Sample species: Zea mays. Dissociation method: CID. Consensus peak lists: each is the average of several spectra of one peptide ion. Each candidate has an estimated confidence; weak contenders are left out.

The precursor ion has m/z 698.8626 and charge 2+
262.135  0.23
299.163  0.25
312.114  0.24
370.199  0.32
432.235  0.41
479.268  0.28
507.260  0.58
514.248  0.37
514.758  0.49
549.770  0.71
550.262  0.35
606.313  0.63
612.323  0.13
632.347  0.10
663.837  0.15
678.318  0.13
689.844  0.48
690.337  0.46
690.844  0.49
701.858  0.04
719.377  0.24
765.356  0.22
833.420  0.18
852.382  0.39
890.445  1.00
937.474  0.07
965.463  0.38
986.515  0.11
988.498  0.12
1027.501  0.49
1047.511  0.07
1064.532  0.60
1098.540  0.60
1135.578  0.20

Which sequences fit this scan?
- ANIAHGNSSIVADK (prob. 0.99)

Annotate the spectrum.
y2 (262.135) | y4 (432.235) | y6 (632.347) | y7 (719.377) | y8 (833.420) | y9 (890.445) | y10 (1027.501) | y10^2+ (514.248) | y11 (1098.540) | y11^2+ (549.770) | y12^2+ (606.313) | b3 (299.163) | b4 (370.199) | b5 (507.260) | b7 (678.318) | b8 (765.356) | b9 (852.382) | b10 (965.463) | b11 (1064.532) | b12 (1135.578) | b11-NH3 (1047.511) | a5 (479.268) | a10 (937.474) | precursor-H2O^2+ (689.844) | precursor-NH3^2+ (690.337) | y11^2+ isotope (550.262) | precursor-NH3^2+ isotope (690.844)